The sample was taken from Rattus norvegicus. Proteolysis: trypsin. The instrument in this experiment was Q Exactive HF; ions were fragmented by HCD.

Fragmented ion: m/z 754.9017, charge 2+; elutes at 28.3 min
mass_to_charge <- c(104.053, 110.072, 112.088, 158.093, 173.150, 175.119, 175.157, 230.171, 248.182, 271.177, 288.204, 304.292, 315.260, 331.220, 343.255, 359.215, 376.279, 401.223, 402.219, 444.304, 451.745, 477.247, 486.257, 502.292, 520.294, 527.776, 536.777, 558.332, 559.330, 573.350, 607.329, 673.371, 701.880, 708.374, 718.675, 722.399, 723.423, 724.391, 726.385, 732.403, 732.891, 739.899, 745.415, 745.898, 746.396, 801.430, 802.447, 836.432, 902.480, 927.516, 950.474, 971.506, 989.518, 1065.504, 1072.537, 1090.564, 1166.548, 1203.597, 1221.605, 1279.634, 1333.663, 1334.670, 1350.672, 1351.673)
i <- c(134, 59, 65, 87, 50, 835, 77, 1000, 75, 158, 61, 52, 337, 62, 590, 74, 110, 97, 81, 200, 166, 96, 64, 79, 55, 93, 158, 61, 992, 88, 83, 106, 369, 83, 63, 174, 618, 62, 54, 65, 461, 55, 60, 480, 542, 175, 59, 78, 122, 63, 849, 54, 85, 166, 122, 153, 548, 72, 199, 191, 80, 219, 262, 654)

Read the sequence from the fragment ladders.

The precursor at m/z 754.9017 with charge 2+ has a neutral mass of 1507.789 Da.

From the C-terminus, the y series, with water plus one proton (19.018) as its origin:
y1 175.119: +156.101 = R
y2 288.204: +113.085 = L/I
y4 520.294: +232.090 = possibly M + T
y5 607.329: +87.035 = S
y6 708.374: +101.045 = T
y7 836.432: +128.058 = Q
y8 950.474: +114.042 = N
y9 1065.504: +115.030 = D
y10 1166.548: +101.044 = T
The gap from the last y ion to the whole peptide (MH+) is 342.25, which corresponds to L/I with the terminal +229.16

b series from the N-terminal end, starting value H+ (1.007):
b1 343.255: +342.248 = L/I with the terminal +229.16
b2 444.304: +101.049 = T
b3 559.330: +115.026 = D
b4 673.371: +114.041 = N
b5 801.430: +128.059 = Q
b6 902.480: +101.050 = T
b7 989.518: +87.038 = S
b8 1090.564: +101.046 = T
b9 1221.605: +131.041 = M
b10 1334.670: +113.065 = L/I
Last b ion to MH+ minus water: 156.12 = R

The peptide comes out as (tmt)-LTDNQTSTMIR, calculated mass 1507.787 Da. The masses do not tell L from I, so that choice is not read from the ladders.

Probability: 99%
Peak labels:
M immonium 104.053
R-17 immonium 112.088
y1-17 158.093
y1 175.119
tag ion 230.171
y2-17 271.177
y2 288.204
a1 315.260
b1 343.255
y3-17 402.219
b2 444.304
y4 520.294
b3 559.330
y5 607.329
b4 673.371
y6 708.374
p-18^2+ 745.898
p-17^2+ 746.396
b5 801.430
y7 836.432
b6 902.480
y8 950.474
b7-18 971.506
b7 989.518
y9 1065.504
b8-18 1072.537
b8 1090.564
y10 1166.548
b9-18 1203.597
b9 1221.605
b10 1334.670